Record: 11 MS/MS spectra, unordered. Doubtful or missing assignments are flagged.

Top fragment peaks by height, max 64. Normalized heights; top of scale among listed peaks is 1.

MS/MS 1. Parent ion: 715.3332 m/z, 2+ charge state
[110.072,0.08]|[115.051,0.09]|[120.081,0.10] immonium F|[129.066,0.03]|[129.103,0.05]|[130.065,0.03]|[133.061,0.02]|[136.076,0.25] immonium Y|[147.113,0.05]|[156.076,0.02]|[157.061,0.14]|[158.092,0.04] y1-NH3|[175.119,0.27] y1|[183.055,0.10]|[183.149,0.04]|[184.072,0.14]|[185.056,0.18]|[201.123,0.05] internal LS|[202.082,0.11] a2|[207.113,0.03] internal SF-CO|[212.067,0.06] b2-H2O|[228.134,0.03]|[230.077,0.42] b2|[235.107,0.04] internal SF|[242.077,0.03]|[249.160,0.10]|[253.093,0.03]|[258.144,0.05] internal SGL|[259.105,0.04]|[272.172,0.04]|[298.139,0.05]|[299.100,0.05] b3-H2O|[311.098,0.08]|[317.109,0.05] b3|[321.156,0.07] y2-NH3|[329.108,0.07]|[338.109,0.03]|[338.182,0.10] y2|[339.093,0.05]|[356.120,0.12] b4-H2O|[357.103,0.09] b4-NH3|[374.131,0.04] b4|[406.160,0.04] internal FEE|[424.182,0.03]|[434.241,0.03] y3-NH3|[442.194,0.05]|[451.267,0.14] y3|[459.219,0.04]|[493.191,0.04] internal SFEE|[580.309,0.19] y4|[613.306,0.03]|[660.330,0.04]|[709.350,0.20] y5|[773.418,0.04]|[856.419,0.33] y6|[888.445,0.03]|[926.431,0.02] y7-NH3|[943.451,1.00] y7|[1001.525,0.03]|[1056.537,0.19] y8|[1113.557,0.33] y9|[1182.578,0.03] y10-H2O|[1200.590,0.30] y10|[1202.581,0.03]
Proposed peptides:
- NN[Deamidated]SGLSFEELYR (confidence 0.70)
- N[Deamidated]NSGLSFEELYR (confidence 0.30)
Positional isomers that this scan does not fully resolve.

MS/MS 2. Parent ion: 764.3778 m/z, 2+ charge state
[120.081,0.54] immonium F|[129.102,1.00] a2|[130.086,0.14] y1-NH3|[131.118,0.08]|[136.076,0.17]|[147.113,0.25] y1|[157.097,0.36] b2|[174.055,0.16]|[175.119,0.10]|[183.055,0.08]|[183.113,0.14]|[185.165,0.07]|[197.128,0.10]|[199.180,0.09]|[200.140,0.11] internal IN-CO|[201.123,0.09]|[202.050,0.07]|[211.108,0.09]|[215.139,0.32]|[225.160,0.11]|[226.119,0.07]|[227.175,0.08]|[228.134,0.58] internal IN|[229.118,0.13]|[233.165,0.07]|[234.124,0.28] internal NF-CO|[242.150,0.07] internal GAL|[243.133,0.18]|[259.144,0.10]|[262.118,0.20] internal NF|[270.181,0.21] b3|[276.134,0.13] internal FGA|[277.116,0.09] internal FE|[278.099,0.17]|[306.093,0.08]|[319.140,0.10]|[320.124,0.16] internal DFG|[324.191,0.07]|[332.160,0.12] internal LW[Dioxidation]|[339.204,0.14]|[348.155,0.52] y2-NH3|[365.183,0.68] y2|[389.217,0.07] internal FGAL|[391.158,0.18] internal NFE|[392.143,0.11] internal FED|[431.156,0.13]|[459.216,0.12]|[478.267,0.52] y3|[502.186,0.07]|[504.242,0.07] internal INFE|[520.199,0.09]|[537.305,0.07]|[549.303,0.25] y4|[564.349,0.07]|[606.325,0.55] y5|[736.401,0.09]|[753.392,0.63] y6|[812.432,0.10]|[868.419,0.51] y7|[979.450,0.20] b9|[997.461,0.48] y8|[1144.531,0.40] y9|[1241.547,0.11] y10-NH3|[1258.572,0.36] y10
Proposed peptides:
- GVINFEDFGALW[Dioxidation]K (confidence 0.90)

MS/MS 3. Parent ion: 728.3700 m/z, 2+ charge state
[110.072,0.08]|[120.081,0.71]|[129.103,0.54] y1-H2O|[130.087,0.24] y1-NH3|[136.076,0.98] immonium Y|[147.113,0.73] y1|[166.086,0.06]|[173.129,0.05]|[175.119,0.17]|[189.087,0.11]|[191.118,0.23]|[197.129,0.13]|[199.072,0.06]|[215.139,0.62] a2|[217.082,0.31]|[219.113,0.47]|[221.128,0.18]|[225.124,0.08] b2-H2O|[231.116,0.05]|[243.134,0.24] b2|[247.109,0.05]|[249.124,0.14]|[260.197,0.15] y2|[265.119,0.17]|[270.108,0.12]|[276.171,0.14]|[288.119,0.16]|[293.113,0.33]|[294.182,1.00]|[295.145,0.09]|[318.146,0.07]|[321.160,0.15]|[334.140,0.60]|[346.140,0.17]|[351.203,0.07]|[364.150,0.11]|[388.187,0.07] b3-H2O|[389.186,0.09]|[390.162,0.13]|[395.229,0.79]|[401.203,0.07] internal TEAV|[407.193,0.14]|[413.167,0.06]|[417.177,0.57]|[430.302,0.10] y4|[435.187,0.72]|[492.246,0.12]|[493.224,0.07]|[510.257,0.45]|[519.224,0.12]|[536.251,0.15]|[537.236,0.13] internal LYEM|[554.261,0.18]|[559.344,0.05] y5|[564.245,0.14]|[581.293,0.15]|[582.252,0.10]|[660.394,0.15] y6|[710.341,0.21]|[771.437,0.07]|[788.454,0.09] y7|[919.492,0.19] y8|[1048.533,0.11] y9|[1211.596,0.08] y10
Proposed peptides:
- ELYEMQTEAVIK at M+2 (confidence 0.99)

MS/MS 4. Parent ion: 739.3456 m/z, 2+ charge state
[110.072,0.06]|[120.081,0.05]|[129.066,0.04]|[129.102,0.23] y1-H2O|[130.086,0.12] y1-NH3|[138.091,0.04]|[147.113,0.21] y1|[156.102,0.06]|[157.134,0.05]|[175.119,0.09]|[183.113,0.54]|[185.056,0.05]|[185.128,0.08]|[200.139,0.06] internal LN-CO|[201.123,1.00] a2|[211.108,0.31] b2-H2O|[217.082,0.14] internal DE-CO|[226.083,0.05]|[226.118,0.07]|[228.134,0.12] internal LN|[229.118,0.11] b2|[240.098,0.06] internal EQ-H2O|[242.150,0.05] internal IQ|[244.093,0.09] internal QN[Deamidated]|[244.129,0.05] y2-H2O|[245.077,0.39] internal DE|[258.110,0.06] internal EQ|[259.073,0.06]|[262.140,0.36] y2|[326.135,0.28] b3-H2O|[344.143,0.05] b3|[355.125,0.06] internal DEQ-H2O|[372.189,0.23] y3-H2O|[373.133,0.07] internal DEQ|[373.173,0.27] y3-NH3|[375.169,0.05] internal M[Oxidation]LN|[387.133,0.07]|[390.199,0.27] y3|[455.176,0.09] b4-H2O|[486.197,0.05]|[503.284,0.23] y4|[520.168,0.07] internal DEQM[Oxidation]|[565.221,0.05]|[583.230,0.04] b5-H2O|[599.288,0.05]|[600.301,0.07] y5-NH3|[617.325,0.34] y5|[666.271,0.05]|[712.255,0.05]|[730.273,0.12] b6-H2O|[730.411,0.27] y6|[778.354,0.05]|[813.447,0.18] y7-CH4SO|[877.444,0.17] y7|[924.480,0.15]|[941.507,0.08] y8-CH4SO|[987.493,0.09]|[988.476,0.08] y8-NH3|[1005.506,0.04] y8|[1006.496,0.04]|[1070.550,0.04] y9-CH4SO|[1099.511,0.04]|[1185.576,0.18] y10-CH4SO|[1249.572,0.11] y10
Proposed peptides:
- EVDEQM[Oxidation]LNIQN[Deamidated]K (confidence 0.99)

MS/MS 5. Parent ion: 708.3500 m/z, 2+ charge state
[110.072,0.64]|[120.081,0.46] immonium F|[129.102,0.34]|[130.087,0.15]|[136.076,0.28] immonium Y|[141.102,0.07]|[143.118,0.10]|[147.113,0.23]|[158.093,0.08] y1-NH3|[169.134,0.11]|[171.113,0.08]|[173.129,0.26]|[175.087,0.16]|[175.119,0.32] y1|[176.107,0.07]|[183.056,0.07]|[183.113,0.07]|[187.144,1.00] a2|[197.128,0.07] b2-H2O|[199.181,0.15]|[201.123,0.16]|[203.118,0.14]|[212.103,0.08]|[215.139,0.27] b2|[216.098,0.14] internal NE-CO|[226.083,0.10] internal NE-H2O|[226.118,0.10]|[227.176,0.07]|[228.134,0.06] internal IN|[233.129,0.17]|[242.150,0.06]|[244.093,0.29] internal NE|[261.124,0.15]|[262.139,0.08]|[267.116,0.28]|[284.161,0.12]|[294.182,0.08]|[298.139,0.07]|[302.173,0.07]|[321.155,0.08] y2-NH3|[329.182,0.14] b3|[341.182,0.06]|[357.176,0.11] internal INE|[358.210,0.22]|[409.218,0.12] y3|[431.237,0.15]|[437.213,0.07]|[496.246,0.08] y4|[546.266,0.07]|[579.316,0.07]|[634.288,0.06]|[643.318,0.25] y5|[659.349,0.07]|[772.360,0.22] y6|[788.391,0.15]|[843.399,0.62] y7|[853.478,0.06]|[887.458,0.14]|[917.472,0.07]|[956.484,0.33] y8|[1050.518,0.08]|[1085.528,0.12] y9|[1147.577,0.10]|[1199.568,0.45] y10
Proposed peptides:
- TINELAEFSAYR at M+2 (confidence 0.90)

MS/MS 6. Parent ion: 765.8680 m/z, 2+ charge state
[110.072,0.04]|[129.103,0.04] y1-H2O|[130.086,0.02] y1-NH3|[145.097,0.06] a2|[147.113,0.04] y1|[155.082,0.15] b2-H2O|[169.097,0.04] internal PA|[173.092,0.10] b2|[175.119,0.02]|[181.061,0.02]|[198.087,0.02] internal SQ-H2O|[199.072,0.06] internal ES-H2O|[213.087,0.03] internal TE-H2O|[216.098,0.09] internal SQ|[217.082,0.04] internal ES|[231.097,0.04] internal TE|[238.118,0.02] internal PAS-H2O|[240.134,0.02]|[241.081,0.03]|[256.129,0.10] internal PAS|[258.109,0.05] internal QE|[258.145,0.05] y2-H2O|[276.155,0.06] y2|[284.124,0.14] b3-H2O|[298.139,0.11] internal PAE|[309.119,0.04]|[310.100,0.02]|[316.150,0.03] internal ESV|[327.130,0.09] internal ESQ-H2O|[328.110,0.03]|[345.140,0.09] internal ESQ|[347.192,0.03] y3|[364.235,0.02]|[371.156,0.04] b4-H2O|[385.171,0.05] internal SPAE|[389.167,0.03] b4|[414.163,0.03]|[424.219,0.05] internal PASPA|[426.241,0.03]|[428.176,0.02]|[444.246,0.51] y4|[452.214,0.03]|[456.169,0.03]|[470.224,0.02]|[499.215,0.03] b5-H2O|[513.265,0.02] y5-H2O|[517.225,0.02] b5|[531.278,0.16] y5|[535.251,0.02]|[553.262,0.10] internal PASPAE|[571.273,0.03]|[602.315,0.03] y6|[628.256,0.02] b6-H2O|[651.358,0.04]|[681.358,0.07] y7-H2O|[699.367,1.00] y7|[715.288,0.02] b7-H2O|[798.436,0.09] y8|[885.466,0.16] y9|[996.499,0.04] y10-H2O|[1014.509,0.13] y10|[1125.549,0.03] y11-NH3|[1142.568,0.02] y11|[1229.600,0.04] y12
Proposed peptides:
- ATESQESVPASPAEK (confidence 0.99)

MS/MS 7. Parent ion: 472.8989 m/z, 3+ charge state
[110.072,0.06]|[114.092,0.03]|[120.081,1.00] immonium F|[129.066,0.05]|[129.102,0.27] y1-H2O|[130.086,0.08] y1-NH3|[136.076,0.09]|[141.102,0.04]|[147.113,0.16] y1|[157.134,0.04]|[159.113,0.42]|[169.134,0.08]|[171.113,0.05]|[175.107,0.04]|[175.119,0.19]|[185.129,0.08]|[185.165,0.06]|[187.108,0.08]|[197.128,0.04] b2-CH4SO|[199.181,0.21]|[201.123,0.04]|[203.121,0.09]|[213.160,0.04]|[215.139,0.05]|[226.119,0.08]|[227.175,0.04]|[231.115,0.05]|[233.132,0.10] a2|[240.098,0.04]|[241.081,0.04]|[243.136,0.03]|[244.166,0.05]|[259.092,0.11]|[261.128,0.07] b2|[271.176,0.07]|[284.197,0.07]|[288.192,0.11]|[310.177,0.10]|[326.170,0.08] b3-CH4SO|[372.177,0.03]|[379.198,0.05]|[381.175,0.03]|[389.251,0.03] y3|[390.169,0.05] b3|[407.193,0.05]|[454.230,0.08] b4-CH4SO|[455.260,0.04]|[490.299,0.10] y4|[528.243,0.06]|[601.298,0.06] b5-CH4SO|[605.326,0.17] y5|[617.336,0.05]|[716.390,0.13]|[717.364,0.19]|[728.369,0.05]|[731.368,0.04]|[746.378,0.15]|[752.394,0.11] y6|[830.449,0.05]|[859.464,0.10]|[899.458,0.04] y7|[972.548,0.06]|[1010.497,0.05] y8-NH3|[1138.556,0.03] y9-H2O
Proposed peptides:
- M[Oxidation]LEQFFDTNKK (confidence 0.99)

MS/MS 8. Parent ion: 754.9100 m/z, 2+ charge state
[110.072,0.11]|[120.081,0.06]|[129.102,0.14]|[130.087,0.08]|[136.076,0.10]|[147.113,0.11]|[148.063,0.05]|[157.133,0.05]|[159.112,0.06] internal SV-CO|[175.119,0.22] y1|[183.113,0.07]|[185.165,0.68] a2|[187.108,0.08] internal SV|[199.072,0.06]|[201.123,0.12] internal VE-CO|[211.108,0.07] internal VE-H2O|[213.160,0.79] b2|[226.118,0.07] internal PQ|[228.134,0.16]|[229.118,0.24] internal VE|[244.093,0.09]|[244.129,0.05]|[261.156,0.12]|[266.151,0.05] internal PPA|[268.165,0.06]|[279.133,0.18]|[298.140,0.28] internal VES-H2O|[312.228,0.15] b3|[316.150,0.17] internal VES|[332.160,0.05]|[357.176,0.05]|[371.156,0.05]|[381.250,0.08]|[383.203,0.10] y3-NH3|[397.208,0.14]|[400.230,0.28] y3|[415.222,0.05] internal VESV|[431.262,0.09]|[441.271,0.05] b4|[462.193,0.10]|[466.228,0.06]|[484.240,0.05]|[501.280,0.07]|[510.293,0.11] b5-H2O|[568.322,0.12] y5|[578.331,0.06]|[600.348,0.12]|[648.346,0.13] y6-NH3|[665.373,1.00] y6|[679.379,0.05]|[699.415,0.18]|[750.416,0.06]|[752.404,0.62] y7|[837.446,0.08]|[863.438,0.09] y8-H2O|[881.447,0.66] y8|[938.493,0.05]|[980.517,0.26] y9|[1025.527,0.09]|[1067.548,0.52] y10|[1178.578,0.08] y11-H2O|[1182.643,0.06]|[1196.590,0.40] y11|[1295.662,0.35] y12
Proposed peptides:
- VIVESVESPPAPQR at M+1 (confidence 0.99)

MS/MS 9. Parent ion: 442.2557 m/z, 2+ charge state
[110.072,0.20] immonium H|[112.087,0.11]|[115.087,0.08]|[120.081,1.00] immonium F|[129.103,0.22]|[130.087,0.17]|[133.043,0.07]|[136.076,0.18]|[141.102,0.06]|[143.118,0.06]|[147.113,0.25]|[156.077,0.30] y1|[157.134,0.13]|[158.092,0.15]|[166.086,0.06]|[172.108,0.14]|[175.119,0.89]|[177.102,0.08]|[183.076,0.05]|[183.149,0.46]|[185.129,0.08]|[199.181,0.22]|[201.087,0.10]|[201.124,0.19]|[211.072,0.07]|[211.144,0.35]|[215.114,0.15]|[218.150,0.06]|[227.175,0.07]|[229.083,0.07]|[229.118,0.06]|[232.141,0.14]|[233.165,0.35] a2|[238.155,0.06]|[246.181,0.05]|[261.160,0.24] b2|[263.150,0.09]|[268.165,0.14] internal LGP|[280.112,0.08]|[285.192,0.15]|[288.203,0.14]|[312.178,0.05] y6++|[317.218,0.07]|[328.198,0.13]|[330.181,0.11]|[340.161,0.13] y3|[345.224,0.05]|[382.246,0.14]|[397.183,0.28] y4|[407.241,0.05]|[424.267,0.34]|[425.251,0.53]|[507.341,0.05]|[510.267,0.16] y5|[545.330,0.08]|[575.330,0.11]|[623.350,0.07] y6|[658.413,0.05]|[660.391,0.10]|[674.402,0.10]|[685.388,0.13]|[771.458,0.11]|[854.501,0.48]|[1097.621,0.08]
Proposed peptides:
- IFILGPSH (confidence 0.80)

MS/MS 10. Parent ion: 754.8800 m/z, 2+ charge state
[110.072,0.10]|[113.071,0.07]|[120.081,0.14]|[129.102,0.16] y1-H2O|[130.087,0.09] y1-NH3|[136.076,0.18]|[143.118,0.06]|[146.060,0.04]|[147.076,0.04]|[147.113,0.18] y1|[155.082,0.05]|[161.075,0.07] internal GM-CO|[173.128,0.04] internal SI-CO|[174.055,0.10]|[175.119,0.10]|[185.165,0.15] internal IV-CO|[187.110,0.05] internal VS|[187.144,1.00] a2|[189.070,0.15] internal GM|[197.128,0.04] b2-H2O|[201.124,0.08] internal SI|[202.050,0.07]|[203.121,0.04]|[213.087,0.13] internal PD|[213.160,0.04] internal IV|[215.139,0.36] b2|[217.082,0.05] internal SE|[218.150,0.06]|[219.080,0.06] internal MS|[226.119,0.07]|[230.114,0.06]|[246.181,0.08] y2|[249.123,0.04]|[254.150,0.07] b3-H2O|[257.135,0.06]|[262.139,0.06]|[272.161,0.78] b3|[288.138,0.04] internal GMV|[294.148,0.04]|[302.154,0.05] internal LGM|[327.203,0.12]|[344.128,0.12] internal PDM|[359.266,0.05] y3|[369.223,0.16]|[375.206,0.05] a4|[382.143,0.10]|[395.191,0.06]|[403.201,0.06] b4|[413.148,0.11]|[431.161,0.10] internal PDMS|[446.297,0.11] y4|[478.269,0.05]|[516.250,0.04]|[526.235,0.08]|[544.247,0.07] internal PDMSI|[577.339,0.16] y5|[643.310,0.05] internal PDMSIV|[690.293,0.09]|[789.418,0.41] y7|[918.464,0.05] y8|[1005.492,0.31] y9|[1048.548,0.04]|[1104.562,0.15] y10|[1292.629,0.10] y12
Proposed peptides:
- TLGMVSEPDMSIVK at M+2 (confidence 0.90)

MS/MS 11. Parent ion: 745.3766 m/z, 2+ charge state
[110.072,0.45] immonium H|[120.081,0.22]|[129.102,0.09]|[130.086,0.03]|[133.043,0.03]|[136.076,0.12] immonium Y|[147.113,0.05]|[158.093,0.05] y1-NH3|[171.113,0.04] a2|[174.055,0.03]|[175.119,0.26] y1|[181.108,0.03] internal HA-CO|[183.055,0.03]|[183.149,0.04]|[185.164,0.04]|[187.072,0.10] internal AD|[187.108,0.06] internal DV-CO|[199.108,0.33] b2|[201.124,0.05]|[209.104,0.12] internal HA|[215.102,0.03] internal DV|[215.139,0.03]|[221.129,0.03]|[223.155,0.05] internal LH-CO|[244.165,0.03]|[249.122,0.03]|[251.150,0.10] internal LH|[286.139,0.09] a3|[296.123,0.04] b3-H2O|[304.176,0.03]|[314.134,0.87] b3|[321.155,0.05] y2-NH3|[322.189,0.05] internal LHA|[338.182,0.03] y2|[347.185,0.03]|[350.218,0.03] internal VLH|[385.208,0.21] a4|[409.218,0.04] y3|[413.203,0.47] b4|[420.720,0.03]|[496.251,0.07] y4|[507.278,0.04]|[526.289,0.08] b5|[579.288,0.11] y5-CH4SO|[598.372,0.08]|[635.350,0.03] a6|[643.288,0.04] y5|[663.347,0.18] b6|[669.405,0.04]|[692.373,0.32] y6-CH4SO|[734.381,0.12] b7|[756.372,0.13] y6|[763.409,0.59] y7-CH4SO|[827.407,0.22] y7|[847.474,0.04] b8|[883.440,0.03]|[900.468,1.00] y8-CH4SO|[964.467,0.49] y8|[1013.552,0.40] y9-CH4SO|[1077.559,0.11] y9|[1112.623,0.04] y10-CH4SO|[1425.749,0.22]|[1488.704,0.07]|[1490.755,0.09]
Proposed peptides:
- [Formyl]-VADVLHALM[Oxidation]SAYR (confidence 0.90)

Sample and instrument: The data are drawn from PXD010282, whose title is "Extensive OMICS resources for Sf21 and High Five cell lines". Organisms in this study: Spodoptera frugiperda and Trichoplusia ni. The enzyme used for digestion was trypsin. Peaks come from MaxQuant's processed lists, in which most multiply charged fragments are given as 1+.